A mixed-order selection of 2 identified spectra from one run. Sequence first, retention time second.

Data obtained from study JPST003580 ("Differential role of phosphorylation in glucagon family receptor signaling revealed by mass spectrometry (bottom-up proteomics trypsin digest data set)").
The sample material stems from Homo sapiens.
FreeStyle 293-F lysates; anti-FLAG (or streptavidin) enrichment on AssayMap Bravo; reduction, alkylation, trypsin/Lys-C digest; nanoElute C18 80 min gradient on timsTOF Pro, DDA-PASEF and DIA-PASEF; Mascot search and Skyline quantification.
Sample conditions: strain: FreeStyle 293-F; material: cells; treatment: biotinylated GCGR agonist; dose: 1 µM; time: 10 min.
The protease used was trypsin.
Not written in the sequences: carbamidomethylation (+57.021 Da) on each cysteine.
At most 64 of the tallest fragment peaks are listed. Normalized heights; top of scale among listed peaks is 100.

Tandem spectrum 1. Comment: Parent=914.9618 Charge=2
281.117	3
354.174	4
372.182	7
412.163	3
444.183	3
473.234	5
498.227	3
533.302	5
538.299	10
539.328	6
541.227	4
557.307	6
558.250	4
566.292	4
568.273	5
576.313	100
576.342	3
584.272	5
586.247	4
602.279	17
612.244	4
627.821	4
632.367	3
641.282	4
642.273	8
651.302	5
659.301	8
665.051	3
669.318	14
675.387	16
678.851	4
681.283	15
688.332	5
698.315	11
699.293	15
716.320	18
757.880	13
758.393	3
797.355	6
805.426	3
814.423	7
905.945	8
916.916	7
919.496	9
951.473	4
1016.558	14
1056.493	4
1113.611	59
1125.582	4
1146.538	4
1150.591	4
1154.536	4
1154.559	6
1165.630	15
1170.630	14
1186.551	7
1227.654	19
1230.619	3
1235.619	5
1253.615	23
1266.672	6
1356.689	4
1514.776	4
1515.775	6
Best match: SNIGTEGGPPPFVPFGQK (confidence 99%)
Fragment assignments: 576.313 [y5+]; 675.387 [y6+]; 919.496 [y8+]; 1016.558 [y9+]; 1113.611 [y10+]; 557.307 [y10++]; 1170.630 [y11+]; 1227.654 [y12+]; 1356.689 [y13+]; 678.851 [y13++]; 1514.776 [y15+]; 757.880 [y15++]; 814.423 [y16++]; 372.182 [b4+]; 473.234 [b5+]; 602.279 [b6+]; 659.301 [b7+]; 716.320 [b8+]; 1154.559 [b12+]; 1253.615 [b13+]; 805.426 [y7-NH3+]; 354.174 [b4-H2O+]; 584.272 [b6-H2O+]; 641.282 [b7-H2O+]; 642.273 [b7-NH3+]; 698.315 [b8-H2O+]; 699.293 [b8-NH3+]; 1235.619 [b13-H2O+]; 538.299 [internal PPPFV]; 1515.775 [y15+ iso1]
Retention time: 54.8 min

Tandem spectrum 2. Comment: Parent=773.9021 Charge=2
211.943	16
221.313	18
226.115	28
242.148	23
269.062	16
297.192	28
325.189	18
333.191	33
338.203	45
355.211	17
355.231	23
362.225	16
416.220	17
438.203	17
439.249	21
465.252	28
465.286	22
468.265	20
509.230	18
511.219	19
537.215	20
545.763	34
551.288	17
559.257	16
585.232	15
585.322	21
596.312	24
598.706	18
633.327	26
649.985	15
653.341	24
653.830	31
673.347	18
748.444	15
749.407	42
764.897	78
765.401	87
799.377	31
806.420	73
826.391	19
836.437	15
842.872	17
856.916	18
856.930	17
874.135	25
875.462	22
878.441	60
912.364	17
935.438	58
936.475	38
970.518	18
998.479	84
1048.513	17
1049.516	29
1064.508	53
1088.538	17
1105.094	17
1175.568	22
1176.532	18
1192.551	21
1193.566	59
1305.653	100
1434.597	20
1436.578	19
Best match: QILQEEGPTAFWK (confidence 99%)
Fragment assignments: 333.191 [y2+]; 551.288 [y4+]; 749.407 [y6+]; 806.420 [y7+]; 1064.508 [y9+]; 1192.551 [y10+]; 1305.653 [y11+]; 242.148 [b2+]; 355.231 [b3+]; 338.203 [b3-NH3+]; 465.286 [b4-H2O+]; 878.441 [b8-NH3+]; 1049.516 [b10-H2O+]; 764.897 [parent-H2O++]; 765.401 [parent-H2O++ iso1]
Retention time: 55.4 min